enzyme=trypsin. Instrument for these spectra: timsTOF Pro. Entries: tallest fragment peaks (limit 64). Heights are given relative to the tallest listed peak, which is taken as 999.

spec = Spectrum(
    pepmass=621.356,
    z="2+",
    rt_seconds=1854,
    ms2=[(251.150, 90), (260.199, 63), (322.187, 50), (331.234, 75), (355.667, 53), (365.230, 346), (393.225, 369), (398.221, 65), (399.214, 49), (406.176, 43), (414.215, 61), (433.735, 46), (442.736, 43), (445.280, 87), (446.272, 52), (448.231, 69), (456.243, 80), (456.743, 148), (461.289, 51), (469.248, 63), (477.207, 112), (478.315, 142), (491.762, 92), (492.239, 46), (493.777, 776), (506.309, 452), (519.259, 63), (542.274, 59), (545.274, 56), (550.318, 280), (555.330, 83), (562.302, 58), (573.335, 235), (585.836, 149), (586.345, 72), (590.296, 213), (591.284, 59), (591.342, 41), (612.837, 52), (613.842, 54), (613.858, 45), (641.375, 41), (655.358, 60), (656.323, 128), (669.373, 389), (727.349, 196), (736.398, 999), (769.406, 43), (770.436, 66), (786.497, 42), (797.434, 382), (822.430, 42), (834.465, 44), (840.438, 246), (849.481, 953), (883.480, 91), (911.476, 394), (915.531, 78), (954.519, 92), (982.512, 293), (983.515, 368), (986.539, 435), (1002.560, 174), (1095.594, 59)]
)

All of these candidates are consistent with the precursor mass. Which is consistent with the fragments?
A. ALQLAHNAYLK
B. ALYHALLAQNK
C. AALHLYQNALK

C. Count of matched b and y ions: 5 for A, 4 for B and 20 for C.

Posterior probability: 0.99
Assignments: y6+ = 736.398, y7+ = 849.481, y8++ = 493.777, b5+ = 506.309, y8+ = 986.539, b8+ = 911.476, b6+ = 669.373, b7+ = 797.434, b4+ = 393.225, a4+ = 365.230, b9+ = 982.512, y9++ = 550.318, y5+ = 573.335, y10++ = 585.836, a5+ = 478.315, internal-YQNA = 477.207, b9++ = 491.762, a9+ = 954.519, a8+ = 883.480, internal-LH = 251.150, y4+ = 445.280, b8++ = 456.243, y3+ = 331.234, y2+ = 260.199, internal-LYQN = 519.259, internal-HLY = 414.215, internal-HLYQ = 542.274, b10+ = 1095.594, prec-NH3++ = 612.837, internal-ALH = 322.187, b7++ = 399.214, a6+ = 641.375